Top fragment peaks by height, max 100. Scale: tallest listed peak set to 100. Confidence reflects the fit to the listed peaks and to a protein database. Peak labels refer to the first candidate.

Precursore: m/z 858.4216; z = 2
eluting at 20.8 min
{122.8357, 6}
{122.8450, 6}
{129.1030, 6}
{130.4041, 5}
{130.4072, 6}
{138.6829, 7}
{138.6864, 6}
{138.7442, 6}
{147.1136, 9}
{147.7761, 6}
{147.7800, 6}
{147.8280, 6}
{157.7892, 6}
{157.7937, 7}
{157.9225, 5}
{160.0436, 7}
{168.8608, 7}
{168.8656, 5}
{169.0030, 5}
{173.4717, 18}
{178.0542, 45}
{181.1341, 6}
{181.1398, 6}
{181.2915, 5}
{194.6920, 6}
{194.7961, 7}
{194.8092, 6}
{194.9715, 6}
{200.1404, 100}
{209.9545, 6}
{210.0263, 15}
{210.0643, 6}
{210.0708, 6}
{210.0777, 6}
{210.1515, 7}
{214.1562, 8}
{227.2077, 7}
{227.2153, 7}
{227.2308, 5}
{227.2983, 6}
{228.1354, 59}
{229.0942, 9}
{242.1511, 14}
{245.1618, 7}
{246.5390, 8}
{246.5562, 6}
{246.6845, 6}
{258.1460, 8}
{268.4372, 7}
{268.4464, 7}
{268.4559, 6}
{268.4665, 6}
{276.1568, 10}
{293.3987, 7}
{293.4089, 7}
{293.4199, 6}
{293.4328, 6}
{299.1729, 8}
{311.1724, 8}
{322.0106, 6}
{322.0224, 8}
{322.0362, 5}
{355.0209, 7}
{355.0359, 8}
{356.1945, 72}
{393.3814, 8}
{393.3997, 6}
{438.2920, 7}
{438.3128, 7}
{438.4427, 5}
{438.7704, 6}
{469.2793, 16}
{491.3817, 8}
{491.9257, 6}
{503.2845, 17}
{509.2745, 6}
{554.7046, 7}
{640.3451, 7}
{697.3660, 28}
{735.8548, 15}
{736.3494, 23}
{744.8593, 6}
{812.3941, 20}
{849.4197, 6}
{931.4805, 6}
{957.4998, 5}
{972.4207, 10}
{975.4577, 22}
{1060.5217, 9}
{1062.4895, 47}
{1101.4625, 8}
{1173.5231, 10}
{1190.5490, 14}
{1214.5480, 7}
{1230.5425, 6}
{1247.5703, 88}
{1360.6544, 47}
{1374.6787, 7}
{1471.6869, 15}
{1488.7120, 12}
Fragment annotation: y1 147.11, y2 276.16, y4 503.28, y5 640.35, y6 697.37, y7 812.39, y8 975.46, y9 1062.49, y10 1190.55, y11 1247.57, y12 1360.65, y13 1488.71, y13++ 744.86, b2 228.14, b3 356.19, b4 469.28, y1-H2O 129.10, y2-H2O 258.15, y10-NH3 1173.52, y11-NH3 1230.54, y13-NH3 1471.69, y13-H2O++ 735.85, y13-NH3++ 736.35, b5-NH3 509.27, a2 200.14, parent-H2O++ 849.42, int LQ-CO 214.16, int LQ 242.15, int QLG 299.17
Candidate: (cam)-GLQLGQSYDGHNIEK
Assignment confidence: more likely than not
Alternatives: none close

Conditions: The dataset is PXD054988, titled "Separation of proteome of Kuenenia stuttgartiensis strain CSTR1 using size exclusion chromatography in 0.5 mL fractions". Organism: Candidatus Kuenenia stuttgartensis. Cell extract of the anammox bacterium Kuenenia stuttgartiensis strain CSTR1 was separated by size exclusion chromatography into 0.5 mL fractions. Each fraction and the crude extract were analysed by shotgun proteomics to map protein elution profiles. Experimental condition: run type: fraction series; strain: CSTR1; material: cell extract; extract: size exclusion fraction F4 (0.5 mL); fraction: F4. Protease: trypsin. MS/MS on Orbitrap Fusion, fragmentation by HCD.